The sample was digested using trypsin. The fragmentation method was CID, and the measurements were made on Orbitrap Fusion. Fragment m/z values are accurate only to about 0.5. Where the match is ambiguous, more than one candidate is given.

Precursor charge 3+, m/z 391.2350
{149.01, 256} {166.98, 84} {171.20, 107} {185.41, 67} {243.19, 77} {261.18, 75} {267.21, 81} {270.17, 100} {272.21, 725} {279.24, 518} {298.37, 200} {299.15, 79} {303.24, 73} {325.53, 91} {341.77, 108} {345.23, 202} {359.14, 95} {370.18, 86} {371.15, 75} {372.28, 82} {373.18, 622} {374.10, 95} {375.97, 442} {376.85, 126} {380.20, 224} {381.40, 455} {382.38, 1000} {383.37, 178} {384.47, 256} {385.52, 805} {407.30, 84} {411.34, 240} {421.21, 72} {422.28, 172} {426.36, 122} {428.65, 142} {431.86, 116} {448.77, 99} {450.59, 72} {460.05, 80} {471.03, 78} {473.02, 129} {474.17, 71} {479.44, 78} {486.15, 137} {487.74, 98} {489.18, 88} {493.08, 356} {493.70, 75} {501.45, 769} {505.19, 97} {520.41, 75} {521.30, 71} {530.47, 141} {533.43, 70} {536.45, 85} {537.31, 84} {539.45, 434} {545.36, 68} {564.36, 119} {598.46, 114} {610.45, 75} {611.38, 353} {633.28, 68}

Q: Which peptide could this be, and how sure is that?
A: GLK[+8.0142]DPNQLIR[+10.0083] (0.98)

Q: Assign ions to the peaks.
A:
b2 171.20
a3 279.24
y2 298.37
y6^2 375.97
b7^2 381.40
prec-H2O^3 385.52
y3 411.34
b4 422.28
y8^2 501.45
y4 539.45
b6 633.28

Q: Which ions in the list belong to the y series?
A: y2, y3, y4, y6 and y8.